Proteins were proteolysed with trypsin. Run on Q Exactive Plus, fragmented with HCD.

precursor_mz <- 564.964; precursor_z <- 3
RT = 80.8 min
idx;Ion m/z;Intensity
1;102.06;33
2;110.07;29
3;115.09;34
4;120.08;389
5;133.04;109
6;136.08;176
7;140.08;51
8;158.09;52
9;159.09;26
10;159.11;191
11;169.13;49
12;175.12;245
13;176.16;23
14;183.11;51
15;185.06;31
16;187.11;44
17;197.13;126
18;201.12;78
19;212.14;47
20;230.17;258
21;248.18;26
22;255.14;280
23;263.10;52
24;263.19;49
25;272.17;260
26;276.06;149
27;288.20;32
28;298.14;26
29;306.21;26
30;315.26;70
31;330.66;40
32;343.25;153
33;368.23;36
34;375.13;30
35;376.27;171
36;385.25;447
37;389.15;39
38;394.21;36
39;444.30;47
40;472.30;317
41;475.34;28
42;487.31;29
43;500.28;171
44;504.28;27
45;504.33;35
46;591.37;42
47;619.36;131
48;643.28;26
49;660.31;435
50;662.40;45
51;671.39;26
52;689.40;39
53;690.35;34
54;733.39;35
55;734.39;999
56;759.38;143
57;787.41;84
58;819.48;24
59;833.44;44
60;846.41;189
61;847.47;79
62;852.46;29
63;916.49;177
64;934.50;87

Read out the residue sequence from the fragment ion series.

A precursor at m/z 564.964 with charge 3+ means a neutral mass of 1691.870 Da.

y ladder, read from the C-terminal end, beginning with water plus a proton (19.018):
y1 175.12: +156.10 = R
y2 272.17: +97.05 = P
y3 385.25: +113.08 = L/I
y4 500.28: +115.03 = D
y5 660.31: +160.03 = C(+57.02)
y6 759.38: +99.07 = V
y7 846.41: +87.03 = S
From the last y ion to the whole peptide (MH+): 846.47 = a gap of unknown composition

In the b series, reading runs from the N-terminus and begins at a proton (1.007):
b1 343.25: +342.24 = L/I with the terminal +229.16
b2 472.30: +129.05 = E
b3 619.36: +147.06 = F
b4 734.39: +115.03 = D
b5 847.47: +113.08 = L/I
b6 934.50: +87.03 = S

The peptide [TMT6plex]-LEFDISVC[Carbamidomethyl]DLPR is the match, with a theoretical mass of 1691.876 Da. Note that the steps do not separate L from I.

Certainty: 99%
Fragment assignments: 102.06 imm(E); 120.08 imm(F); 133.04 imm(C(cam)); 158.09 y1-NH3; 159.11 int(SV-CO); 175.12 y1; 183.11 int(IS-H2O); 187.11 int(SV); 201.12 int(IS); 230.17 tag ion; 255.14 y2-NH3; 263.10 int(FD); 272.17 y2; 276.06 int(C[Carbamidomethyl]D); 315.26 a1; 330.66 y5++; 343.25 b1; 368.23 y3-NH3; 375.13 int(VC[Carbamidomethyl]D); 385.25 y3; 389.15 int(C[Carbamidomethyl]DL); 444.30 a2; 472.30 b2; 500.28 y4; 591.37 a3; 619.36 b3; 643.28 y5-NH3; 660.31 y5; 734.39 b4; 759.38 y6; 819.48 a5; 846.41 y7; 847.47 b5; 916.49 b6-H2O; 934.50 b6